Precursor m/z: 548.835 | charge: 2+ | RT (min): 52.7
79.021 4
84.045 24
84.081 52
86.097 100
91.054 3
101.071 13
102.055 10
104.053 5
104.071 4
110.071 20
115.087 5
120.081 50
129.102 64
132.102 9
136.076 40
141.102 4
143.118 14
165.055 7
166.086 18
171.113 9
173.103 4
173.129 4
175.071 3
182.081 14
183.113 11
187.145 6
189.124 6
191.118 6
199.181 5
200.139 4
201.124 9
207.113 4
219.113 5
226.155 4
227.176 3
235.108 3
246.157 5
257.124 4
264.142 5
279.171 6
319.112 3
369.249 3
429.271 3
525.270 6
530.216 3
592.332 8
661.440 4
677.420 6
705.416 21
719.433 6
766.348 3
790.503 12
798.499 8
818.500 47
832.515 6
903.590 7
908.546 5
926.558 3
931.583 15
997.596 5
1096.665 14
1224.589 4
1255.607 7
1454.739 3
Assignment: VAQHRILIF
How sure: 99%
Molecular formula: C52H85N15O11
Calculated monoisotopic mass: 1095.6553 Da
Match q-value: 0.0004
Protein match: TATA-binding protein-associated factor 172 (BTAF1, O14981)
Residues: 1642-1650
Neutral mass: 1095.655 Da
Stretches of unproven order: none
Peak annotations:
m/z 166.086: y1+
m/z 279.171: y2+
m/z 661.440: y5+
m/z 798.499: y6+
m/z 926.558: y7+
m/z 997.596: y8+
m/z 171.113: b2+
m/z 592.332: b5+
m/z 705.416: b6+
m/z 818.500: b7+
m/z 931.583: b8+
m/z 143.118: a2+
m/z 677.420: a6+
m/z 790.503: a7+
m/z 903.590: a8+
m/z 1096.665: precursor+
m/z 199.181: internal IL-CO
m/z 227.176: internal IL
m/z 84.045: imm. Q-NH3
m/z 86.097: imm. L/I
m/z 101.071: imm. Q
m/z 110.071: imm. H
m/z 120.081: imm. F

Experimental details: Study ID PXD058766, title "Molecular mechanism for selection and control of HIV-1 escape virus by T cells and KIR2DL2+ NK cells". Species listed for the study: Homo sapiens and Human immunodeficiency virus 1. Conditions of this sample: strain: CD4.221-C*12:02; material: B lymphoblastoid cells; treatment: HIV-1 NL4-3 PolV472A infection; genotype: virus Pol V472A mutant; time: 3 days post infection; extract: HLA class I peptides (W6/32 immunoprecipitation); fraction: even fraction pool. No protease step here; the peptides were measured undigested. Acquisition instrument: Q Exactive HF.